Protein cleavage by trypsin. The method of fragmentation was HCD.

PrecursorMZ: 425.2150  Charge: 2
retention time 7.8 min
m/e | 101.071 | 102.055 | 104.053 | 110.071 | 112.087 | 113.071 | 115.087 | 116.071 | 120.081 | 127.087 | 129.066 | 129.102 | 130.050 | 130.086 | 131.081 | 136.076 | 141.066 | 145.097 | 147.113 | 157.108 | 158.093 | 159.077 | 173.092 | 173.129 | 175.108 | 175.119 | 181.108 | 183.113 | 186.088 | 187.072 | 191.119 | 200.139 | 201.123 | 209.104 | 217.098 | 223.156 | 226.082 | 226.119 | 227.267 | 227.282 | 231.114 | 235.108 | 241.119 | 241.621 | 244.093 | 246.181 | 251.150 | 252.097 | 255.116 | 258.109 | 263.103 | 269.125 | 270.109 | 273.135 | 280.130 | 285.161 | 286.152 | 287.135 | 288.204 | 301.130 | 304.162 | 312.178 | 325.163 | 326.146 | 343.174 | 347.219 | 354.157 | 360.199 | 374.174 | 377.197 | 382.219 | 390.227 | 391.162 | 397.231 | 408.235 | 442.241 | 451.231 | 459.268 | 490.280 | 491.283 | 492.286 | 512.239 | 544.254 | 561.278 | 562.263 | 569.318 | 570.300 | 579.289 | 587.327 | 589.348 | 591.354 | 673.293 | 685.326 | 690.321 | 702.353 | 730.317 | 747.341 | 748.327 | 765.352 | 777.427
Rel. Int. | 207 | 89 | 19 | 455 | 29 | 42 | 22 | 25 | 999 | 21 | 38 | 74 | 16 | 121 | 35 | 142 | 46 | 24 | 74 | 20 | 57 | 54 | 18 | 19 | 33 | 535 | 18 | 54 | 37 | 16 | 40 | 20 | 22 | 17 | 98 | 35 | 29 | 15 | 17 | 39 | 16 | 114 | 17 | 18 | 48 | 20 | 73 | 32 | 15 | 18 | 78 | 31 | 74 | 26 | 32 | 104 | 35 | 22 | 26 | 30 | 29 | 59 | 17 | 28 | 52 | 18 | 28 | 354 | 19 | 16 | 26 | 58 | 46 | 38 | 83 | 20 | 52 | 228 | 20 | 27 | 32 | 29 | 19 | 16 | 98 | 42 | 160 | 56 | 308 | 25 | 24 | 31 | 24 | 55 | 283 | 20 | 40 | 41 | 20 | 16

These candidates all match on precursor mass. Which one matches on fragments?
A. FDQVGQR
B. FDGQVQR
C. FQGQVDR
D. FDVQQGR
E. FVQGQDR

A (FDQVGQR). A count of matched b and y ions gives 7 for A, 4 for B, 2 for C, 5 for D and 2 for E.

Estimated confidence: near certain
Fragment matches: 101.071 -> imm. Q; 112.087 -> imm. R-NH3; 120.081 -> imm. F; 157.108 -> y1-H2O; 158.093 -> y1-NH3; 175.119 -> y1; 186.088 -> int(GQ); 235.108 -> a2; 244.093 -> int(DQ); 263.103 -> b2; 286.152 -> y2-NH3; 343.174 -> y3-NH3; 360.199 -> y3; 391.162 -> b3; 442.241 -> y4-NH3; 459.268 -> y4; 570.300 -> y5-NH3; 587.327 -> y5; 685.326 -> y6-NH3; 702.353 -> y6